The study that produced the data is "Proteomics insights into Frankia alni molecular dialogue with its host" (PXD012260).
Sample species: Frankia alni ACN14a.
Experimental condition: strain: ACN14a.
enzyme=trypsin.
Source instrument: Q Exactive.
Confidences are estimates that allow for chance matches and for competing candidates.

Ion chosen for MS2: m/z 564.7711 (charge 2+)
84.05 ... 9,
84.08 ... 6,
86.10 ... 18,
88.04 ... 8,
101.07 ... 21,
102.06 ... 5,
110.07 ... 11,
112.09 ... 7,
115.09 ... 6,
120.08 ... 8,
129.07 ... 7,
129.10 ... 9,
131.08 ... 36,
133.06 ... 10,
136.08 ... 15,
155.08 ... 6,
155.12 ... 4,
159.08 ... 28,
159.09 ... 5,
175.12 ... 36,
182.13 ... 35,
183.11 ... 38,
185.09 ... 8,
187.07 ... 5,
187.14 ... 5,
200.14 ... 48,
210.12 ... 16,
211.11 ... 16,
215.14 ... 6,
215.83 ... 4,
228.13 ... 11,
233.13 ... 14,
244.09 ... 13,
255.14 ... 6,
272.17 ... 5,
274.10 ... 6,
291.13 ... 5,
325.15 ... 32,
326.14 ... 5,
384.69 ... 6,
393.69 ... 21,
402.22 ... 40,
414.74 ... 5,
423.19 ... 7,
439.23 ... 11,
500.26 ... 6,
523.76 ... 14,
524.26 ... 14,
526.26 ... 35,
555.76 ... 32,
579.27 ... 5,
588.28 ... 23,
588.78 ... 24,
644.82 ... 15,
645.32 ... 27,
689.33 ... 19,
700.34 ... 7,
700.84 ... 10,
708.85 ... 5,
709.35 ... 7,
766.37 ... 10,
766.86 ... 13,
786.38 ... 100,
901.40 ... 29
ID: QVDPYSTYR
Chance of being right: 0.99
Elemental formula: C50H73N13O17
Mass error: +2.6 ppm
Cleavages seen: 6 of 8
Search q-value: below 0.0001
Protein: Cytochrome P450 (FRAAL4206, Q0RI24)
Protein's organism: Frankia alni
Order taken from the database: Q1-V2, T7-Y8
Peak labels: 84.05 -> Imm-Q-NH3; 88.04 -> Imm-D; 101.07 -> a1; 112.09 -> Imm-R-NH3; 136.08 -> Imm-Y; 175.12 -> y1; 200.14 -> a2; 210.12 -> b2-H2O; 211.11 -> b2-NH3; 228.13 -> b2; 325.15 -> b3-H2O; 326.14 -> b3-NH3; 384.69 -> y6-H2O(2+); 393.69 -> y6(2+); 423.19 -> b4-NH3; 439.23 -> y3; 526.26 -> y4; 555.76 -> prec-H2O(2+); 689.33 -> y5; 786.38 -> y6; 901.40 -> y7